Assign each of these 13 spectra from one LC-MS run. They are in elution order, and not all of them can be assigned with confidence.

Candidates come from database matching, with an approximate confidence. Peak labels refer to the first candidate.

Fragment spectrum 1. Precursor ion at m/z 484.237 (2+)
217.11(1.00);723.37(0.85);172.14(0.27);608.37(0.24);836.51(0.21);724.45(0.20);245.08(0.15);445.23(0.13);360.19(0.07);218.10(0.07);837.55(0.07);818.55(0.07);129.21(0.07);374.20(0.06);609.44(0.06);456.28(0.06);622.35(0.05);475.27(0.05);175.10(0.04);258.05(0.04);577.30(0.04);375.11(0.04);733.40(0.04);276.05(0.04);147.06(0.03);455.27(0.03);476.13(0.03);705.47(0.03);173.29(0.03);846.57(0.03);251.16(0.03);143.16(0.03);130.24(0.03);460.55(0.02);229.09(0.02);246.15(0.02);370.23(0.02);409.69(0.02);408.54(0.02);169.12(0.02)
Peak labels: 175.10 y1 +R, 246.15 y2 +A, 374.20 y3 +Q, 445.23 y4 +A, 608.37 y5 +Y, 723.37 y6 +D, 836.51 y7 +L, 245.08 b2 +ML, 360.19 b3 +D, 229.09 y2-NH3, 217.11 a2, 475.27 precursor-H2O^2, 609.44 y5 M+1, 724.45 y6 M+1, 837.55 y7 M+1
Call: MLDYAQAR 99%
Chemical formula: C41H66N12O13S; Share of listed intensity explained: 73%; Precursor neutral mass: 966.459 Da; Residues the ladder does not order: none

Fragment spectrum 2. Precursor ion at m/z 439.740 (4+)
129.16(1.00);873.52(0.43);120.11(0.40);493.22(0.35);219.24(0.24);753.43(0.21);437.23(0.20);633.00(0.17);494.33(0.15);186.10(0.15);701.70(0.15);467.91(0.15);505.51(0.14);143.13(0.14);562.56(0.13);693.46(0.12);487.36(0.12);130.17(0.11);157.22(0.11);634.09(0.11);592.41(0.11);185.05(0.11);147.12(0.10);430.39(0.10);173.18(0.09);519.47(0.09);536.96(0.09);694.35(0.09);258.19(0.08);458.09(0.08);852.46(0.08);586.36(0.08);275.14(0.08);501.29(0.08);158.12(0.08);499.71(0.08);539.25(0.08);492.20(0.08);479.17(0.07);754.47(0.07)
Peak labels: 147.12 y1 +K, 275.14 y2 +Q, 753.43 y6, 852.46 y7 +V, 633.00 y12^2, 701.70 y13^2 +H, 562.56 y16^3 +GII, 129.16 b2 +AG, 492.20 b5 +IIH, 258.19 y2-NH3, 501.29 y4-H2O, 536.96 b12-H2O^2, 592.41 a7, 519.47 y9^2 or y4, 120.11 immonium F, 754.47 y6 M+1
Call: AGIIHAGVGKVSFDEQK 99%
Chemical formula: C78H126N22O24; Share of listed intensity explained: 46%; Precursor neutral mass: 1754.931 Da; Residues the ladder does not order: A6-K10, S12-E15

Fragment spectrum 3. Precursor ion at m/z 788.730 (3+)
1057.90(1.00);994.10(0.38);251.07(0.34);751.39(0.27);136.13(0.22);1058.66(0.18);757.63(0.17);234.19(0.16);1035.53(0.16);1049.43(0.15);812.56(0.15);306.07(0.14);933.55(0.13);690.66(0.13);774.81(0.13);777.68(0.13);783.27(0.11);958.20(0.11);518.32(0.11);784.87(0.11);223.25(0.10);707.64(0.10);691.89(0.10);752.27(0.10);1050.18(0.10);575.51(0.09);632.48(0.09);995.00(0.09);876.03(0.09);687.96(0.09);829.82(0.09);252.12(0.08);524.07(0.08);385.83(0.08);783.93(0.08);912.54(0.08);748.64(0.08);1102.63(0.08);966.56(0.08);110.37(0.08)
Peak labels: 518.32 y4, 687.96 y12^2, 958.20 y17^2, 1057.90 y19^2 +QA, 751.39 y20^3 +H, 251.07 b2 +LH, 707.64 b6, 632.48 b12^2, 757.63 b14^2 +YS, 748.64 b14-H2O^2, 223.25 a2, 829.82 y15^2 or b15-H2O^2, 110.37 immonium H, 136.13 immonium Y
Call: LHQATRPGESADYSYLGPVFR 90%
Chemical formula: C106H158N30O32; Share of listed intensity explained: 47%; Precursor neutral mass: 2363.168 Da; Residues the ladder does not order: Q3-A4, T5-R6, P7-E9, S10-D12, Y13-S14, Y15-G17, P18-R21

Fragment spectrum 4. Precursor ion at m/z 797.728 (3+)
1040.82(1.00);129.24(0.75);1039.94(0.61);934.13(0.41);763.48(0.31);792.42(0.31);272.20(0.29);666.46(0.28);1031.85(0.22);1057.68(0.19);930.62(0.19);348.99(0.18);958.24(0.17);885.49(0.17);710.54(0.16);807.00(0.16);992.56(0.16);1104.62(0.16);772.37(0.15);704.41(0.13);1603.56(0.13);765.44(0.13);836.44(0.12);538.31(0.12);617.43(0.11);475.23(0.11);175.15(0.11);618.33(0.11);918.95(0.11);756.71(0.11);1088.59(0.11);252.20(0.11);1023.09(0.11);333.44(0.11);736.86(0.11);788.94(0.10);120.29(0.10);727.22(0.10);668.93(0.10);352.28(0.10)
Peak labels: 348.99 y3 +KDS, 175.15 y3^2, 934.13 y16^2, 1039.94 y18^2 +PD, 958.24 b17^2
Call: ALKPDGGELLEERLDYDQKDS 90%
Chemical formula: C102H163N27O39; Share of listed intensity explained: 18%; Precursor neutral mass: 2390.162 Da; Residues the ladder does not order: A1-K3, P4-D5, G6-D17, K19-S21

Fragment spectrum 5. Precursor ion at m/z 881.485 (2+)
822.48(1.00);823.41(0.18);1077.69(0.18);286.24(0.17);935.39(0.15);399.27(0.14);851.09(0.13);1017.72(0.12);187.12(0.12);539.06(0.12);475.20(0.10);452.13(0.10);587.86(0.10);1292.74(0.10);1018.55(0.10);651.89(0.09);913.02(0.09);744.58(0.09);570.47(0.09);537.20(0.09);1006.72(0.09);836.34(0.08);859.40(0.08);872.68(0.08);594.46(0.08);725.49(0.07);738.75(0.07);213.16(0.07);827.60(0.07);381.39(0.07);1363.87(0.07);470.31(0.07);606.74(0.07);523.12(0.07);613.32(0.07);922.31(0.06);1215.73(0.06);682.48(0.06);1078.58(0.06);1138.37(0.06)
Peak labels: 475.20 y5, 725.49 y7 +HL, 822.48 y8 +P, 935.39 y9 +I, 1006.72 y10 +A, 1077.69 y11 +A, 1292.74 y13 +SQ, 1363.87 y14 +A, 682.48 y14^2, 187.12 b2 +SV, 286.24 b3 +V, 399.27 b4 +L, 470.31 b5 +A, 827.60 b9, 587.86 b12^2 +IPH, 594.46 y12-H2O^2, 381.39 b4-H2O, 872.68 precursor-H2O^2, 823.41 y8 M+1, 1078.58 y11 M+1
Call: SVVLASQAAIPHLGEGGR 99%
Chemical formula: C76H128N24O24; Share of listed intensity explained: 63%; Precursor neutral mass: 1760.955 Da; Residues the ladder does not order: S1-V2, S6-Q7, G14-R18

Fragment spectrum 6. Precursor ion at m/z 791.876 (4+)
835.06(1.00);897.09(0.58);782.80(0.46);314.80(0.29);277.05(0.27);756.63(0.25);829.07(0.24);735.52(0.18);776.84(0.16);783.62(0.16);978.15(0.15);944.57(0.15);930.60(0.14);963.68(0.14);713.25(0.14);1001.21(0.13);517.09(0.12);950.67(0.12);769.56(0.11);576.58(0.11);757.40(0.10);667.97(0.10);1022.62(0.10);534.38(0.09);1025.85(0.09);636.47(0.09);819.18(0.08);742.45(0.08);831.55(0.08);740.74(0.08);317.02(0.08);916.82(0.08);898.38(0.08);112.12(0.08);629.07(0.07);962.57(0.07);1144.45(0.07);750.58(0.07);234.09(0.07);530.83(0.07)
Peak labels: 314.80 y5^2, 530.83 y9^2, 629.07 y11^2 +PV, 735.52 y13^2 +GR, 950.67 y17^2, 1001.21 y18^2 +T, 667.97 y18^3, 782.80 y21^3 +ETD, 835.06 y23^3 +GV, 897.09 y24^3 +W, 963.68 y26^3 +VT, 277.05 b2 +FE, 819.18 b7, 930.60 y25^3 or b8-H2O
Call: FEVTWGVETDTDDAEGRPVETSDVRPTR 90%
Chemical formula: C134H206N38O51; Share of listed intensity explained: 56%; Precursor neutral mass: 3163.475 Da; Residues the ladder does not order: F1-E2, V3-T4, G6-V7, E8-D10, D12-E15, G16-R17, P18-V19, E20-D23, V24-R28

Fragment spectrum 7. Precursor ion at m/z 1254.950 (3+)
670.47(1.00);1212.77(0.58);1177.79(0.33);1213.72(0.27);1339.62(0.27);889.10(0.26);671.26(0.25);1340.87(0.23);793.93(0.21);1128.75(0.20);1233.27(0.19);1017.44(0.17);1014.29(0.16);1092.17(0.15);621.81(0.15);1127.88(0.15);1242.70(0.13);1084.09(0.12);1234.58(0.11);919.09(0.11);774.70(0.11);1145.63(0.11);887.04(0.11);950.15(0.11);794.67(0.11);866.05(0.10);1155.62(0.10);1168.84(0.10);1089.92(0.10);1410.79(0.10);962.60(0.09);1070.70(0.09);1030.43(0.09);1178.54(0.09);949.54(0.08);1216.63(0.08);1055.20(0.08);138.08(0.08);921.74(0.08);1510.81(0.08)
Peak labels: 1017.44 y9, 1145.63 y11 +GA, 1242.70 y12 +P, 621.81 y12^2, 1339.62 y13 +P, 670.47 y13^2, 1410.79 y14 +A, 889.10 b16^2, 1092.17 b19^2 +YQD, 1127.88 b20^2 +A, 1212.77 b22^2 +VA, 1155.62 y22-H2O^2
Call: VITHENRPATSDNPEDYQDAVAPPGAPFQALATNR 60%
Precursor neutral mass: 3761.828 Da

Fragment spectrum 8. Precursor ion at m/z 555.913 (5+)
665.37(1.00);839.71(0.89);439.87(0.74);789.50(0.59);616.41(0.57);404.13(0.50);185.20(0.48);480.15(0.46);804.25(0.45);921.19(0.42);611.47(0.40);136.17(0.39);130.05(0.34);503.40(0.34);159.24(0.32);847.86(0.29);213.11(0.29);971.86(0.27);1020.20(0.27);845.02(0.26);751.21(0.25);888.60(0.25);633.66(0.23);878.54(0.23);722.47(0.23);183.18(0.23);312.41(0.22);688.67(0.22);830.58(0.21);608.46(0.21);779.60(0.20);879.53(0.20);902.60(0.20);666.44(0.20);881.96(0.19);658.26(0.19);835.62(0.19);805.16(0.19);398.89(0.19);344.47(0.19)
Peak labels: 404.13 y3 +TRK, 503.40 y4 +V, 616.41 y5 +L, 344.47 y6^2 +A, 722.47 y12^2, 804.25 y13^2 +Y, 839.71 y14^2 +A, 921.19 y15^2 +Y, 1020.20 y17^2 +VV, 830.58 y14-H2O^2, 779.60 b14-H2O^2, 136.17 immonium Y, 159.24 immonium W
Call: INGNPIKVVYAYSRPEWTALVTRK 90%
Chemical formula: C128H203N35O34; Share of listed intensity explained: 37%; Precursor neutral mass: 2774.529 Da; Residues the ladder does not order: I1-K7, S13-T18, T22-K24

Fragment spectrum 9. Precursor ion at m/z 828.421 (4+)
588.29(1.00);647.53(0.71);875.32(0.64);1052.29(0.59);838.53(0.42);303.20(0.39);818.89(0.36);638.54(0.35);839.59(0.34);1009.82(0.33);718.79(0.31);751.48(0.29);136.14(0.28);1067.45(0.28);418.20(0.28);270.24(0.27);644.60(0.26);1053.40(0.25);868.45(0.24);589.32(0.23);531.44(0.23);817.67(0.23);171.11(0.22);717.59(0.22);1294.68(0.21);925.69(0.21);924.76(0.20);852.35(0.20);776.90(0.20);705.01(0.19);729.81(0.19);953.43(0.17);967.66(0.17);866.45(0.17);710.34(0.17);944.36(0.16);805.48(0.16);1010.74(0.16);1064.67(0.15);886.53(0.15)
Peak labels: 303.20 y3 +GAR, 418.20 y4 +D, 531.44 y5 +I, 588.29 y6 +G, 751.48 y7 +Y, 838.53 y8 +S, 1067.45 y11 +TGA, 647.53 y13^2 +PE, 171.11 b2 +LG, 270.24 b3 +V, 886.53 b9, 953.43 b18^2, 1009.82 b19^2 +L, 868.45 b9-H2O, 852.35 b16^2 or y17-H2O^2, 136.14 immonium Y, 589.32 y6 M+1
Call: LGVPVEGPHEADKFLLDSLPETGASYGIDGAR 90%
Chemical formula: C147H228N38O49; Share of listed intensity explained: 49%; Precursor neutral mass: 3309.655 Da; Residues the ladder does not order: L1-G2, P4-H9, E10-S18, P20-E21, T22-A24, G30-R32

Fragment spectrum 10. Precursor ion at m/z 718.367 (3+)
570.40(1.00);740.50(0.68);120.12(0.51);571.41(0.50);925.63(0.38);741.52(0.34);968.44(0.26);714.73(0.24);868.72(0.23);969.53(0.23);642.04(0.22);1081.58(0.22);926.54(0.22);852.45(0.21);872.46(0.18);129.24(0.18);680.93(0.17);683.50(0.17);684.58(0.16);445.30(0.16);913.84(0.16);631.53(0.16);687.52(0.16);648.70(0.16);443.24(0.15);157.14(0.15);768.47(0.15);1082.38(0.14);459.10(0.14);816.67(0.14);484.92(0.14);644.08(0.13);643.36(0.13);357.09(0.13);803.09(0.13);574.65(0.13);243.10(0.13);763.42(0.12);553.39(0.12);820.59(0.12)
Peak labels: 570.40 y5, 683.50 y6 +L, 740.50 y7 +G, 925.63 y9 +GQ, 768.47 b7, 968.44 b9 +AE, 484.92 b9^2, 1081.58 b10 +L, 643.36 b12^2 +FG, 157.14 y1-H2O, 553.39 y5-NH3, 120.12 immonium F, 571.41 y5 M+1, 741.52 y7 M+1, 926.54 y9 M+1
Call: MGHAEELAELFGQGLPANLR 90%
Chemical formula: C94H149N27O29S; Share of listed intensity explained: 55%; Precursor neutral mass: 2152.079 Da; Residues the ladder does not order: M1-L7, A8-E9, P16-R20

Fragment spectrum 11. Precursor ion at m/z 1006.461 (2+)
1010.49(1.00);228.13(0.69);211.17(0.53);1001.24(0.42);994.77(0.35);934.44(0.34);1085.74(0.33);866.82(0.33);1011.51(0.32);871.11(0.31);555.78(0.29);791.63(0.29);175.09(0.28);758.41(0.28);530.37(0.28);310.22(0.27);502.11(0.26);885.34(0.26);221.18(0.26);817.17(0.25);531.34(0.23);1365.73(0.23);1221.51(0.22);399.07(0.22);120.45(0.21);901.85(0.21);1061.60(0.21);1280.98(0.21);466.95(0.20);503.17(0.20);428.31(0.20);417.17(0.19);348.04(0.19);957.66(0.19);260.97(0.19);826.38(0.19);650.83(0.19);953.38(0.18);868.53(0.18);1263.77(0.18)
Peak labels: 175.09 y1 +R, 953.38 y9, 1010.49 y10 +G, 1365.73 y13 +ELI, 348.04 b3 +DMT, 417.17 b4-H2O, 530.37 b5-H2O, 758.41 b7-H2O, 1011.51 y10 M+1
Call: DMTSLVELIGSDGSSSEER 90%
Chemical formula: C80H134N22O36S; Share of listed intensity explained: 26%; Precursor neutral mass: 2010.907 Da; Residues the ladder does not order: D1-T3, S4-V6, E7-I9, S11-E18

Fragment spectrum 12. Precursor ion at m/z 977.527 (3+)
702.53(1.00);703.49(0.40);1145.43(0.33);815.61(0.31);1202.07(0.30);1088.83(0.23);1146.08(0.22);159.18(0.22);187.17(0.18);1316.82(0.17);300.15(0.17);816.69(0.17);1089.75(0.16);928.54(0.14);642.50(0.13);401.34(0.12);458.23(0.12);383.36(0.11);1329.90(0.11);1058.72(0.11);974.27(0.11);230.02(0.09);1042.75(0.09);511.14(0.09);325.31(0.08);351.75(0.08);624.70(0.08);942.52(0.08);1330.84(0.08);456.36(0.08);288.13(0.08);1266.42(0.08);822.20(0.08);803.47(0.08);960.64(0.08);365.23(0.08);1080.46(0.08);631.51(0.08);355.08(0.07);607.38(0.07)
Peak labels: 702.53 y6, 351.75 y6^2, 815.61 y7 +L, 928.54 y8 +L, 1042.75 y9 +N, 1329.90 y12 +GDD, 822.20 y15^2 +NKA, 1088.83 y19^2, 1145.43 y20^2 +I, 1202.07 y21^2 +I, 187.17 b2 +SV, 300.15 b3 +L, 401.34 b4 +T, 642.50 b6 +QI, 1058.72 b19^2, 383.36 b4-H2O, 159.18 a2, 703.49 y6 M+1, 816.69 y7 M+1, 1330.84 y12 M+1
Call: SVLTQIIFEQENKAGDDNLLPVAFLR 99%
Chemical formula: C132H212N34O41; Share of listed intensity explained: 69%; Precursor neutral mass: 2929.559 Da; Residues the ladder does not order: S1-V2, F8-E11, N12-A14, G15-D17, P21-R26

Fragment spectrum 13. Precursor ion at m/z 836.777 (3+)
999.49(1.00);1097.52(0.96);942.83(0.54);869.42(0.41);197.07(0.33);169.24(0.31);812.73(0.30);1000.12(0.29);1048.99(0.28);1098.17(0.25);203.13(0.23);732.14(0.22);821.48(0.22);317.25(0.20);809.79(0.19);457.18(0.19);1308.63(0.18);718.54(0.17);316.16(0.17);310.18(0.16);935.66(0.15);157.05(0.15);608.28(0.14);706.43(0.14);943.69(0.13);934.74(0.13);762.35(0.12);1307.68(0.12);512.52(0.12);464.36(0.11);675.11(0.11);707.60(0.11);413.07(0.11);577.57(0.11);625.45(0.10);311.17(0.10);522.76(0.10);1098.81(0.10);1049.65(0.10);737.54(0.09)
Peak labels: 317.25 y3 +GLK, 464.36 y4 +F, 706.43 y6 +EL, 821.48 y7 +D, 1307.68 y11, 718.54 y12^2 +K, 762.35 y13^2 +S, 812.73 y14^2 +T, 869.42 y15^2 +L, 942.83 y16^2 +F, 999.49 y17^2 +I, 1048.99 y18^2 +V, 1097.52 y19^2 +P, 732.14 y19^3, 203.13 b2 +SD, 316.16 b3 +L, 625.45 b6 +PVI
Call: SDLPVIFLTSKDEEIDELFGLK 99%
Chemical formula: C115H182N24O38; Share of listed intensity explained: 59%; Precursor neutral mass: 2507.309 Da; Residues the ladder does not order: S1-D2, D12-I15, E17-L18, G20-K22

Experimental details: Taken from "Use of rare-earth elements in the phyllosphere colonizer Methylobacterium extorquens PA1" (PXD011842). Source organism: Methylorubrum extorquens PA1. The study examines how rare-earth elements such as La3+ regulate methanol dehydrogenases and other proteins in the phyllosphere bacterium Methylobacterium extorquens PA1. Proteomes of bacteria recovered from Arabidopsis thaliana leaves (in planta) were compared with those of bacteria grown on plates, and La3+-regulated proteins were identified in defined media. Sample conditions: strain: PA1; material: bacterial cells. Cleavage enzyme: trypsin. Spectra were acquired by HCD fragmentation; the instrument was Orbitrap Fusion. Fragment m/z values are accurate only to about 0.5.